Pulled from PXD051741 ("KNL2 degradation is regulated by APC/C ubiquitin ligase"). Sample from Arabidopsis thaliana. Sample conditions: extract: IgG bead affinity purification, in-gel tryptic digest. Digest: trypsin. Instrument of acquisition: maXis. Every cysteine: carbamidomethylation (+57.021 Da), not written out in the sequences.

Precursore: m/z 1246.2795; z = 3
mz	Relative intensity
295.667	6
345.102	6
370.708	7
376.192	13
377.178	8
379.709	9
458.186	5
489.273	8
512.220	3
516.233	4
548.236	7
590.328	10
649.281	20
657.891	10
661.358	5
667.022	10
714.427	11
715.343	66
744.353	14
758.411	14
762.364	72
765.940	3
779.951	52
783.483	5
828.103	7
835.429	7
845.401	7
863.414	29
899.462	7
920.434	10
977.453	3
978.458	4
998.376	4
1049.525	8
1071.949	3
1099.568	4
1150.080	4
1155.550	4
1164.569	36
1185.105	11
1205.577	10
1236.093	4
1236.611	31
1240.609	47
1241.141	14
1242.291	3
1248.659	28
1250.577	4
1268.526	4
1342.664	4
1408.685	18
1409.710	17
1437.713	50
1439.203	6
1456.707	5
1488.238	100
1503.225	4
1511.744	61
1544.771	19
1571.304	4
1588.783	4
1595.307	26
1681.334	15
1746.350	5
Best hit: FVEGDTITGGDLYATVFENTLMNHLVALPPDAMGK
Confidence: 90%
Elemental formula: C167H258N40O53S2 | Theoretical neutral mass: 3735.8164 Da | Cleavages seen: 13 of 34 | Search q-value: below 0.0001 | Source protein: V-type proton ATPase catalytic subunit A (VHA-A, O23654) | Residues whose order the peaks leave open: F1-E3, G4-D5, D11-L12, A14-V16, F17-N23, H24-V26, A27-L28, P29-K35
Labelled peaks: 376.192 [b3], 512.220 [PPDAM internal], 548.236 [b5], 649.281 [b6], 715.343 [y7], 744.353 [b7-18], 762.364 [b7], 845.401 [b8-18], 863.414 [b8], 899.462 [y9], 920.434 [b9], 977.453 [b10], 1049.525 [y19^2+], 1185.105 [y22^2+], 1205.577 [b12], 1240.609 [parent-17^3+], 1248.659 [y12], 1437.713 [y27^2+], 1488.238 [y28^2+], 1503.225 [b28-17^2+], 1511.744 [b28^2+], 1544.771 [y29^2+], 1595.307 [y30^2+], 1681.334 [y32^2+]